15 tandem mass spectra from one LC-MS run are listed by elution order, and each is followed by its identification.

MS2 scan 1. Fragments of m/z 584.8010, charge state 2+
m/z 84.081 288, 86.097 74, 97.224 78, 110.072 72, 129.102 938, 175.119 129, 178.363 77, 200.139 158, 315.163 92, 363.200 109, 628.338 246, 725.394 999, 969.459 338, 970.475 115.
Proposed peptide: AKDEPPTSPAR (very strong)
Labelled peaks:
- immonium K-NH3, 84.081
- y1, 175.119
- b2, 200.139
- b3, 315.163
- y7^2+, 363.200
- y6, 628.338
- y7, 725.394
- y9, 969.459

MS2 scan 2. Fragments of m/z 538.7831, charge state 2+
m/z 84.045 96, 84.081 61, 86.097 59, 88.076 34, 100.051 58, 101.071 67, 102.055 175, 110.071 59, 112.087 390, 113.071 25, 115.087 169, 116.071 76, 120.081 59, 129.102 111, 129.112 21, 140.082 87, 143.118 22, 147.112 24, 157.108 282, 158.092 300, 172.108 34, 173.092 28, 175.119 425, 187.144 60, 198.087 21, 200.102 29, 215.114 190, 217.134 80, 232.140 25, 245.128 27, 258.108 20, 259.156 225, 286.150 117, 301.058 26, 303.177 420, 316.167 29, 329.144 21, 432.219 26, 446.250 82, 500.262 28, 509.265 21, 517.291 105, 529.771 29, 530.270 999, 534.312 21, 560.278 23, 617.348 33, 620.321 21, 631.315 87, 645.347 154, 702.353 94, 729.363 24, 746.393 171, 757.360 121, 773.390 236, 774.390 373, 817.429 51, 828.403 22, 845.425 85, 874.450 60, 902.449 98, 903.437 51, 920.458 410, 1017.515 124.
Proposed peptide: RFAAAQEAGR (very strong)
Labelled peaks:
- immonium E-H2O, 84.045
- immonium Q, 101.071
- immonium E, 102.055
- immonium R-NH3, 112.087
- immonium F, 120.081
- a1, 129.112
- y1-H2O, 157.108
- y1-NH3, 158.092
- int AQ-CO, 172.108
- y1, 175.119
- int AQ, 200.102
- y2-NH3, 215.114
- y2, 232.140
- int QE, 258.108
- y3-NH3, 286.150
- y3, 303.177
- int AQE, 329.144
- y4, 432.219
- b4, 446.250
- b5-NH3, 500.262
- b5, 517.291
- parent-NH3^2+, 530.270
- y5, 560.278
- a6, 617.348
- y6, 631.315
- b6, 645.347
- y7, 702.353
- a7, 746.393
- b7-NH3, 757.360
- y8, 773.390
- b7, 774.390
- a8, 817.429
- b8-NH3, 828.403
- b8, 845.425
- a9, 874.450
- b9, 902.449
- y9-NH3, 903.437
- y9, 920.458

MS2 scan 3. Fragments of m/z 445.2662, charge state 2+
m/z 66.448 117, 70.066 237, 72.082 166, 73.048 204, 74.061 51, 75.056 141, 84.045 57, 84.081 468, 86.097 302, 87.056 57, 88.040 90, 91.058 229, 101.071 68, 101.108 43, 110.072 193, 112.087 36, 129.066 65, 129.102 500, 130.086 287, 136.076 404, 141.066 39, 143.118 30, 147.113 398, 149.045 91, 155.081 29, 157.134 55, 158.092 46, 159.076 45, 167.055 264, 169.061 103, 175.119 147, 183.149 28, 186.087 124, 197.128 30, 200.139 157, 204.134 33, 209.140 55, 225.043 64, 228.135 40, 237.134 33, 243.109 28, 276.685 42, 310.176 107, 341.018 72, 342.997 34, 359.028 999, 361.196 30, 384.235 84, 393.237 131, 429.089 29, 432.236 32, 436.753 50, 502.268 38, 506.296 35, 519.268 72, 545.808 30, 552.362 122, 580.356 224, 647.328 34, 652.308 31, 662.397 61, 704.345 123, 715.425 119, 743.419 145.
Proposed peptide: NIRPVYK (strong)
Labelled peaks:
- immonium P, 70.066
- immonium V, 72.082
- immonium K-NH3, 84.081
- immonium L/I, 86.097
- a1, 87.056
- immonium K, 101.108
- immonium R-NH3, 112.087
- y1-H2O, 129.102
- y1-NH3, 130.086
- immonium Y, 136.076
- y1, 147.113
- a2, 200.139
- b2, 228.135
- y2, 310.176
- b3, 384.235
- parent-NH3^2+, 436.753
- y4, 506.296
- a5, 552.362
- b5, 580.356
- y5, 662.397
- a6, 715.425
- b6, 743.419

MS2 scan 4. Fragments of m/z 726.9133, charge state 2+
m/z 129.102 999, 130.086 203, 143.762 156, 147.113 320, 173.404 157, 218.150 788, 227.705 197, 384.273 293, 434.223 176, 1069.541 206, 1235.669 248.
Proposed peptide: VKRPAPEQLSEAK (strong)
Labelled peaks:
- y1-H2O, 129.102
- y1-NH3, 130.086
- y1, 147.113
- y2, 218.150
- b3, 384.273
- y4, 434.223
- y10, 1069.541
- b11, 1235.669

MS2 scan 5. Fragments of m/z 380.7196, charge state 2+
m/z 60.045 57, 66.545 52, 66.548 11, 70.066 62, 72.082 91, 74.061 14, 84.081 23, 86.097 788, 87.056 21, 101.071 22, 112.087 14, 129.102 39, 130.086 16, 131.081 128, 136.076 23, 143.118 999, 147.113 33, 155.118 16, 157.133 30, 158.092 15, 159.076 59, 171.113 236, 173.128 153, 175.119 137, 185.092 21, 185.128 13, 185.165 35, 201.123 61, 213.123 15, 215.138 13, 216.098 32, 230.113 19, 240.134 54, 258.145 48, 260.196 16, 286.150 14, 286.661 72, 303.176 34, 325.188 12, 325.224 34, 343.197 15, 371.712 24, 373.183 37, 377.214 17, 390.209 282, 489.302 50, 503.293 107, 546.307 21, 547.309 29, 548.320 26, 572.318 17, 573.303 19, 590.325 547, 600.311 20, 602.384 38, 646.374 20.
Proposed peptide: GLSLSQR (very strong)
Labelled peaks:
- immonium S, 60.045
- immonium L/I, 86.097
- immonium Q, 101.071
- immonium R-NH3, 112.087
- a2, 143.118
- y1-NH3, 158.092
- b2, 171.113
- int LS-CO, 173.128
- y1, 175.119
- int LS, 201.123
- int SQ, 216.098
- b3-H2O, 240.134
- b3, 258.145
- y2-NH3, 286.150
- y5-H2O^2+, 286.661
- y2, 303.176
- parent-H2O^2+, 371.712
- y3-NH3, 373.183
- y3, 390.209
- y4, 503.293
- y5-H2O, 572.318
- y5-NH3, 573.303
- y5, 590.325

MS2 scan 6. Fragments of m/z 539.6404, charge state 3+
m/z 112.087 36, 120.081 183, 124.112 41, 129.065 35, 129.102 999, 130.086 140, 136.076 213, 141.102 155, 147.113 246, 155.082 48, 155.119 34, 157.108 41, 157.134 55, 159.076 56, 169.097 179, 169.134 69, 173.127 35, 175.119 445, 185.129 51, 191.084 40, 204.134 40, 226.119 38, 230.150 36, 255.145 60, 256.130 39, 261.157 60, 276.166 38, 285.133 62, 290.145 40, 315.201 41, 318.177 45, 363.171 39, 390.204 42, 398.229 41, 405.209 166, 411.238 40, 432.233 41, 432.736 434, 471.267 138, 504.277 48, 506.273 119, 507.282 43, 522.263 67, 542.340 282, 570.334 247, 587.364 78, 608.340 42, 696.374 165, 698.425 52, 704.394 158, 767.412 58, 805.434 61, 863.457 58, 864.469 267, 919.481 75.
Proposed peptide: RGTVGVKNTSLVSGGGK (very strong)
Labelled peaks:
- immonium R-NH3, 112.087
- y1-H2O, 129.102
- y1-NH3, 130.086
- y1, 147.113
- y2, 204.134
- y3, 261.157
- y4, 318.177
- b8-NH3^2+, 398.229
- y5, 405.209
- b5, 471.267
- y6, 504.277
- a6, 542.340
- b6, 570.334
- b7, 698.425
- y8, 704.394
- y9, 805.434
- y10, 919.481

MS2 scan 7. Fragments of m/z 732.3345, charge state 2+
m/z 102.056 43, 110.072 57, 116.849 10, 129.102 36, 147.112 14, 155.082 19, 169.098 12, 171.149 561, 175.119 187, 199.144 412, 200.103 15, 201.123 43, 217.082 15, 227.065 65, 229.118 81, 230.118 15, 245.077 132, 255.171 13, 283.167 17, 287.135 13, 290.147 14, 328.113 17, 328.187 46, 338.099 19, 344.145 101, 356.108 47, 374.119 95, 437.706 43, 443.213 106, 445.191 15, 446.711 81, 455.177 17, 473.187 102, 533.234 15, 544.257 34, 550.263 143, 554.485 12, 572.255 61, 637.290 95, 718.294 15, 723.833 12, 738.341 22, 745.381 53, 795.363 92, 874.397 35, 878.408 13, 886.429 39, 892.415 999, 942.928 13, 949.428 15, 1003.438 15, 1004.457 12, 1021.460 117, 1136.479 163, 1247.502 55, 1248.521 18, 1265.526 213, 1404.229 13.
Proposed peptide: VVEDEPGTSPYDR (very strong)
Labelled peaks:
- immonium E, 102.056
- int PG, 155.082
- a2, 171.149
- y1, 175.119
- b2, 199.144
- int VE-CO, 201.123
- int ED-CO, 217.082
- int ED-H2O, 227.065
- int VE, 229.118
- int ED, 245.077
- y2, 290.147
- b3, 328.187
- int VED, 344.145
- int EDE-H2O, 356.108
- int EDE, 374.119
- y8-H2O^2+, 437.706
- b4, 443.213
- y8^2+, 446.711
- int VEDE, 473.187
- y4-NH3, 533.234
- a5, 544.257
- y4, 550.263
- b5, 572.255
- y5, 637.290
- y6, 738.341
- y7, 795.363
- y8-H2O, 874.397
- y8, 892.415
- y9, 1021.460
- y10, 1136.479
- y11, 1265.526

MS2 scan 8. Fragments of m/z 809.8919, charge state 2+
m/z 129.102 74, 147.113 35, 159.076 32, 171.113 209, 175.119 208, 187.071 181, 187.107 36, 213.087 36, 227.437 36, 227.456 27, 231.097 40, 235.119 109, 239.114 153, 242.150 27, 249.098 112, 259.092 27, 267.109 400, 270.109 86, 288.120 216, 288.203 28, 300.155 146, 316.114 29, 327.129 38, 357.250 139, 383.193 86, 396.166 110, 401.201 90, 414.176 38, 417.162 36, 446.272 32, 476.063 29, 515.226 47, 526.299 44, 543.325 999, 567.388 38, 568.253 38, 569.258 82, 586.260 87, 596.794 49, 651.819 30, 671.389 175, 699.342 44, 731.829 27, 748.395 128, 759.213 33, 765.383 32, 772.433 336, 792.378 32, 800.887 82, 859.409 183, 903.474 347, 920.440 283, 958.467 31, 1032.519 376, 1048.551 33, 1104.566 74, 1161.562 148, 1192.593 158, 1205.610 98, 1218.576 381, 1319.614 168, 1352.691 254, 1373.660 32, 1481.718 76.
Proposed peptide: LGETGEEMTQPGTIR (very strong)
Labelled peaks:
- int TG, 159.076
- b2, 171.113
- y1, 175.119
- int GE, 187.071
- int ET-H2O, 213.087
- int ET, 231.097
- int EE, 259.092
- int GET-H2O, 270.109
- int GET, 288.120
- y2, 288.203
- b3, 300.155
- int GEE, 316.114
- b4-H2O, 383.193
- b4, 401.201
- int ETGE, 417.162
- y4, 446.272
- y5-NH3, 526.299
- y5, 543.325
- b6-H2O, 569.258
- y6, 671.389
- y7, 772.433
- parent-H2O^2+, 800.887
- y8, 903.474
- y9, 1032.519
- y10, 1161.562
- y11, 1218.576
- y12, 1319.614

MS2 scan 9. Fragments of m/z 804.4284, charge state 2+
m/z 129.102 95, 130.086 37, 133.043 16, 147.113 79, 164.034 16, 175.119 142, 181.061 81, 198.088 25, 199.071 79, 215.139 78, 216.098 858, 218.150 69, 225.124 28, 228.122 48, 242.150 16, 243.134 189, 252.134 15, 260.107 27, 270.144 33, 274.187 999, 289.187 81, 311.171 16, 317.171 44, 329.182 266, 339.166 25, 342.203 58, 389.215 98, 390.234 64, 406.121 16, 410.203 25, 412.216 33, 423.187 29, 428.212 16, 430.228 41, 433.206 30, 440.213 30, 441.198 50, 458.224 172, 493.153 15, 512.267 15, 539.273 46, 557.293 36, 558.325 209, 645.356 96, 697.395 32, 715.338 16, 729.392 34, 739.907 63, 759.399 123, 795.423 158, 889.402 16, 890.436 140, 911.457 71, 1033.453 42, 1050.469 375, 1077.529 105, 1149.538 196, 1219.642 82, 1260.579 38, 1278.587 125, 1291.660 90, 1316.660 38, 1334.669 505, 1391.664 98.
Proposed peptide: ELGGALRPVGPGDDVR (very strong)
Labelled peaks:
- y1, 175.119
- a2, 215.139
- b2-H2O, 225.124
- int GAL, 242.150
- b2, 243.134
- y2, 274.187
- int VGPG, 311.171
- b4-H2O, 339.166
- y3, 389.215
- b5-H2O, 410.203
- b5, 428.212
- b7, 697.395
- y7, 715.338
- y15^2+, 739.907
- parent-H2O^2+, 795.423
- y9, 911.457
- b13, 1219.642
- b14-H2O, 1316.660
- b14, 1334.669
Looks chimeric with: SQLEVC[Carbamidomethyl]MNSPATAAK [z=2] - y1 147.113, b2 216.098, y2 218.150, y3 289.187, b3 329.182, y4 390.234, b4 458.224, b5 557.293, y6 558.325, y7 645.356, y8 759.399, y9 890.436, y10 1050.469, y11 1149.538, y12 1278.587, y13 1391.664

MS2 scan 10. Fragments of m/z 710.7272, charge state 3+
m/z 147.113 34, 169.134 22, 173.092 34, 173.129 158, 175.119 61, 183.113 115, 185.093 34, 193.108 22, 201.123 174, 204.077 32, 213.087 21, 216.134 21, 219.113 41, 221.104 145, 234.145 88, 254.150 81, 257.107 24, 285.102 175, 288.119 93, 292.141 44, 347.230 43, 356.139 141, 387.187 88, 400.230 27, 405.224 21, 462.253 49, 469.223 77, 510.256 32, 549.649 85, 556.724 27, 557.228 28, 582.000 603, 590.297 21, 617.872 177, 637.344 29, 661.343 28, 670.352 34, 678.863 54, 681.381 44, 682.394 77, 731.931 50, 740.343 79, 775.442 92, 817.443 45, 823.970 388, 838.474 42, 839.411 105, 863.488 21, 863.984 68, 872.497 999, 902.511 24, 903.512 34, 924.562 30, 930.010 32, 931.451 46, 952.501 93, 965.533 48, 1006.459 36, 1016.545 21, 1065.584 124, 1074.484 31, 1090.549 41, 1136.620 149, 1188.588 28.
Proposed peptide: VTADPPSVEPGRPVGVVVQAR (very strong)
Labelled peaks:
- int TA, 173.092
- a2, 173.129
- y1, 175.119
- b2-H2O, 183.113
- int PS, 185.093
- b2, 201.123
- int DP, 213.087
- b3-H2O, 254.150
- int TAD, 288.119
- b4, 387.187
- int PPSVE, 510.256
- y12^2+, 617.872
- y13^2+, 682.394
- y14^2+, 731.931
- y15^2+, 775.442
- y16^2+, 823.970
- y17-H2O^2+, 863.488
- y17-NH3^2+, 863.984
- y17^2+, 872.497
- y9, 924.562
- y18^2+, 930.010
- y19^2+, 965.533
Looks chimeric with: M[Oxidation]HALIVYDDLSK [z=2] - y1 147.113, y2 234.145, b2 285.102, y3 347.230, b3 356.139, y4 462.253, b4 469.223, y6 740.343, y7 839.411, y8 952.501, y9 1065.584, y10 1136.620

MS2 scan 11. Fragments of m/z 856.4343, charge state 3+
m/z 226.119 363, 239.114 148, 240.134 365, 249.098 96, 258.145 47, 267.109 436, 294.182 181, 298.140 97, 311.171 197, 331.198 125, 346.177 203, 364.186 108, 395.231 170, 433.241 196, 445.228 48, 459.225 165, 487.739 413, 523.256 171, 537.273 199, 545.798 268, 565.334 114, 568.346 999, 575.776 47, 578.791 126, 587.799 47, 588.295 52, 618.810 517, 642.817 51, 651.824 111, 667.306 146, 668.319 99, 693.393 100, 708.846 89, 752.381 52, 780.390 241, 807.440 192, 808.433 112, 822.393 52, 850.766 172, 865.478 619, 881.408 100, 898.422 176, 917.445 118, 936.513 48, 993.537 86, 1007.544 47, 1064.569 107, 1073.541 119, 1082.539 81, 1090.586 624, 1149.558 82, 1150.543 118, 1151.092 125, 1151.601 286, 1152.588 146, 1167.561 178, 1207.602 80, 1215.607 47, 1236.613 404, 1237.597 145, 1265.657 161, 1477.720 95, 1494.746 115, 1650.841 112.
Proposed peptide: HEGTLELHGVTQNSGTVNQGLTFK (very strong)
Labelled peaks:
- a2, 239.114
- int GVT-H2O, 240.134
- b2-H2O, 249.098
- int GVT, 258.145
- b2, 267.109
- y2, 294.182
- y3, 395.231
- b8^2+, 459.225
- b9^2+, 487.739
- b10^2+, 537.273
- y5, 565.334
- b11-H2O^2+, 578.791
- b11^2+, 587.799
- b12-H2O^2+, 642.817
- b12^2+, 651.824
- b6, 667.306
- y6, 693.393
- b13^2+, 708.846
- b7, 780.390
- y7, 807.440
- b16-H2O^2+, 822.393
- parent-NH3^3+, 850.766
- b8, 917.445
- y9, 1007.544
- y10, 1064.569
- b10, 1073.541
- y22^2+, 1151.092
- y11, 1151.601
- y23^2+, 1215.607
- y12, 1265.657
- y14-NH3, 1477.720
- y14, 1494.746
- y16, 1650.841

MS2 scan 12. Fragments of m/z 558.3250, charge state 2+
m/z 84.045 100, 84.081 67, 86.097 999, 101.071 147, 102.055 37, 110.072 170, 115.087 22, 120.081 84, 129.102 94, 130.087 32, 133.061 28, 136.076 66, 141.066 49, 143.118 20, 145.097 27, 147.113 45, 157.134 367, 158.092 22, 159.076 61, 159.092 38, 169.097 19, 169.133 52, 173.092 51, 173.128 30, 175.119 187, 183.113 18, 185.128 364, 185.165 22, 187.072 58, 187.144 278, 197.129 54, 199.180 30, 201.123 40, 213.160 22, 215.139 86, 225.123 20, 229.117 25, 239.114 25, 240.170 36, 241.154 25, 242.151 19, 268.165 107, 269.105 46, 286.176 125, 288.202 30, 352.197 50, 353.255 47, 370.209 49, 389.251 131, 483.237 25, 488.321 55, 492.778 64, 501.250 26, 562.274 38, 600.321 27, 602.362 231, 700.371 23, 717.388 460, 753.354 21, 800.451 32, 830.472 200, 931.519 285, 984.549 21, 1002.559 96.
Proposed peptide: LATLDNVTLR (very strong)
Labelled peaks:
- immonium L/I, 86.097
- int AT-CO, 145.097
- a2, 157.134
- y1-NH3, 158.092
- int AT, 173.092
- int VT-CO, 173.128
- y1, 175.119
- int VT-H2O, 183.113
- b2, 185.128
- int TL-CO, 187.144
- int TL-H2O, 197.129
- int VT, 201.123
- int TL, 215.139
- int LD, 229.117
- b3-H2O, 268.165
- b3, 286.176
- y2, 288.202
- y3, 389.251
- y4, 488.321
- y9-H2O^2+, 492.778
- y5, 602.362
- y6, 717.388
- y7, 830.472
- y8, 931.519
- y9-H2O, 984.549
- y9, 1002.559

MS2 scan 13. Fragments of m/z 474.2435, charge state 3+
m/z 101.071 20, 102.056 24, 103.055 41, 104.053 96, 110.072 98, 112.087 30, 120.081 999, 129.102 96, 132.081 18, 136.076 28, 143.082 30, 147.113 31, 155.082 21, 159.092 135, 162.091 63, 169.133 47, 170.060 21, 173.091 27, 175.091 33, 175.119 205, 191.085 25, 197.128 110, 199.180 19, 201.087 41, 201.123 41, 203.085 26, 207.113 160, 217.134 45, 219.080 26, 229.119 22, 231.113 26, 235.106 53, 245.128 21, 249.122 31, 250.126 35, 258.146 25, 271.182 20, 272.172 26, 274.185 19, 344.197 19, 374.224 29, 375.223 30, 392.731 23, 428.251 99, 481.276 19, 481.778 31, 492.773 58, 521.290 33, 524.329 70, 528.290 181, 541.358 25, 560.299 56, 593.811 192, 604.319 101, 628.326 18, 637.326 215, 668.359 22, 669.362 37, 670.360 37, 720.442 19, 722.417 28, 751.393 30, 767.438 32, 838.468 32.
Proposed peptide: FSMAEAGWPLRR (very strong)
Labelled peaks:
- immonium E, 102.056
- immonium M, 104.053
- immonium R-NH3, 112.087
- immonium F, 120.081
- immonium W, 159.092
- int AE-CO, 173.091
- int MA-CO, 175.091
- y1, 175.119
- int SM-CO, 191.085
- int AE, 201.087
- int MA, 203.085
- a2, 207.113
- int SM, 219.080
- b2, 235.106
- y4^2+, 271.182
- y6^2+, 392.731
- y7^2+, 428.251
- y8^2+, 492.773
- y4-NH3, 524.329
- y9^2+, 528.290
- y4, 541.358
- y10^2+, 593.811
- y11-H2O^2+, 628.326
- y11^2+, 637.326
- y6-NH3, 767.438
- y7-NH3, 838.468

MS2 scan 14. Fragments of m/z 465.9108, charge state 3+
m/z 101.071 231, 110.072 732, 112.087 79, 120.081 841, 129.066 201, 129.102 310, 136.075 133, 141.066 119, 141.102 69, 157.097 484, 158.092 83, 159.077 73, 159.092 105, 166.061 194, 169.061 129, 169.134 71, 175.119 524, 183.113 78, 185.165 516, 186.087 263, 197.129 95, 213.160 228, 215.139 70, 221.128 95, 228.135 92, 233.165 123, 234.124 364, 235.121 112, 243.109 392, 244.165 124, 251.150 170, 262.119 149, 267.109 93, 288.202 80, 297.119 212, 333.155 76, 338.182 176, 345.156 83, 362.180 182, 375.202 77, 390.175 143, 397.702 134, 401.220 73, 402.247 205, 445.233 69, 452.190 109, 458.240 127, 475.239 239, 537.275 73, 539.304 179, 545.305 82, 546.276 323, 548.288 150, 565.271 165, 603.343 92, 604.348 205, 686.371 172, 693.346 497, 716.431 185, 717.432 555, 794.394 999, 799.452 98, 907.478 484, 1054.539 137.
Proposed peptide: VGANFLTFAHYR (very strong)
Labelled peaks:
- int GA-CO, 101.071
- immonium H, 110.072
- immonium R-NH3, 112.087
- immonium F, 120.081
- int GA, 129.066
- a2, 129.102
- immonium Y, 136.075
- b2, 157.097
- y1-NH3, 158.092
- y1, 175.119
- int AN, 186.087
- int LT-H2O, 197.129
- int LT, 215.139
- b3, 228.135
- int NF-CO, 234.124
- int GAN, 243.109
- int NF, 262.119
- int ANF, 333.155
- y2, 338.182
- int NFL, 375.202
- int GANF, 390.175
- y6^2+, 397.702
- y7-H2O^2+, 445.233
- y3, 475.239
- y4, 546.276
- y5, 693.346
- y6, 794.394
- y7, 907.478
- y8, 1054.539

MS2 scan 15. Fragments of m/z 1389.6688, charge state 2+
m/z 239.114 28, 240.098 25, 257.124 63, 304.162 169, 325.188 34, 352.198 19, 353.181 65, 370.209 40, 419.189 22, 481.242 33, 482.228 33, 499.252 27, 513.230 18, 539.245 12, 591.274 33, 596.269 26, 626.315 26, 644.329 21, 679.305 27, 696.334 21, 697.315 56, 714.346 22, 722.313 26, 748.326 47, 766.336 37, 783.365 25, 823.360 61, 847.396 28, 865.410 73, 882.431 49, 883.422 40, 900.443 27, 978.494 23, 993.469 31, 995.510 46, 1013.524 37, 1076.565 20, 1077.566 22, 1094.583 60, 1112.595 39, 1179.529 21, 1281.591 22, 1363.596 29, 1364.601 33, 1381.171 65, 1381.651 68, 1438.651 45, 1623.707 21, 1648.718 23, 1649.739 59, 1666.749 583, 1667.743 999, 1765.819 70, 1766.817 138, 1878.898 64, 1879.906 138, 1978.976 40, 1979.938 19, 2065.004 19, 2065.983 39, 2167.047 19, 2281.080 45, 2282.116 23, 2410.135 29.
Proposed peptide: QQIEGGTSVLVPMGTTGEAVTMTADER (very strong)
Labelled peaks:
- b2-H2O, 239.114
- b2-NH3, 240.098
- b2, 257.124
- y2, 304.162
- b3-H2O, 352.198
- b3-NH3, 353.181
- b3, 370.209
- y3, 419.189
- b4-H2O, 481.242
- b4-NH3, 482.228
- b4, 499.252
- b5-NH3, 539.245
- y5, 591.274
- b6-NH3, 596.269
- b7-H2O, 696.334
- b7-NH3, 697.315
- b7, 714.346
- y6, 722.313
- b8-H2O, 783.365
- y7, 823.360
- b9-H2O, 882.431
- b9, 900.443
- y9, 993.469
- b10-H2O, 995.510
- b10, 1013.524
- b11-H2O, 1094.583
- b11, 1112.595
- y11, 1179.529
- y13-NH3, 1364.601
- parent-NH3^2+, 1381.171
- y14, 1438.651
- y16-H2O, 1648.718
- y16, 1666.749
- y16 isotope, 1667.743
- y17, 1765.819
- y17 isotope, 1766.817
- y18, 1878.898
- y18 isotope, 1879.906
- y20, 2065.004

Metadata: The origin of the sample is Myxococcus xanthus DK 1622. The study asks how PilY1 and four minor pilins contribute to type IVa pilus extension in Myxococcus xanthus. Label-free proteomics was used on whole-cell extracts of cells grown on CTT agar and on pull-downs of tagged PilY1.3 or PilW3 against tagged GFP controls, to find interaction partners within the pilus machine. Enzyme: trypsin. MS instrument: Q Exactive.